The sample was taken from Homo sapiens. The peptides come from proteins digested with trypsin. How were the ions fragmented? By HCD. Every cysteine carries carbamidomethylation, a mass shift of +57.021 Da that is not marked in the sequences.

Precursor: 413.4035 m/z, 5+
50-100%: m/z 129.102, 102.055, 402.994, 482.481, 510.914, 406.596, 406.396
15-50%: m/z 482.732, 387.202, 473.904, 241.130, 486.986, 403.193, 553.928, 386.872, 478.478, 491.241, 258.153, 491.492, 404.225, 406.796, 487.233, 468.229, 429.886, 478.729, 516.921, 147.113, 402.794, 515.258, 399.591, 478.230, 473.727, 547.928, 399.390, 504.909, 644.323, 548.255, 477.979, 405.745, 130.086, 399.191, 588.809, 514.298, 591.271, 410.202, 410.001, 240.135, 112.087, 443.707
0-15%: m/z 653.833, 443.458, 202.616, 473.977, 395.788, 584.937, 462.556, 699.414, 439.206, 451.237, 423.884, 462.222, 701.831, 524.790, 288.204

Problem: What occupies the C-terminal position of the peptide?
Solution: K, lysine.

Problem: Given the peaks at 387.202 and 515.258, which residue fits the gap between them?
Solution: Between the peaks lies a gap of 128.056, matching glutamine (Q), for which the residue mass is 128.059.

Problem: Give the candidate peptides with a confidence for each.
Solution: TREQENEEKEKEEKEK
Chance of being right: 0.99

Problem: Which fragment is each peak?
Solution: y1-H2O at 129.102, imm(E) at 102.055, b12(3+) at 510.914, b3 at 387.202, y11(3+) at 473.904, b2-NH3 at 241.130, b13(3+) at 553.928, b2 at 258.153, y12(3+) at 516.921, y1 at 147.113, b4 at 515.258, y5-H2O at 644.323, y1-NH3 at 130.086, y9(2+) at 588.809, precursor-NH3(5+) M+1 at 410.202, precursor-NH3(5+) at 410.001, imm(R-NH3) at 112.087, y7-H2O(2+) at 451.237, y11-NH3(2+) at 701.831

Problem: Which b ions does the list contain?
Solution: b2, b3, b4, b12 and b13.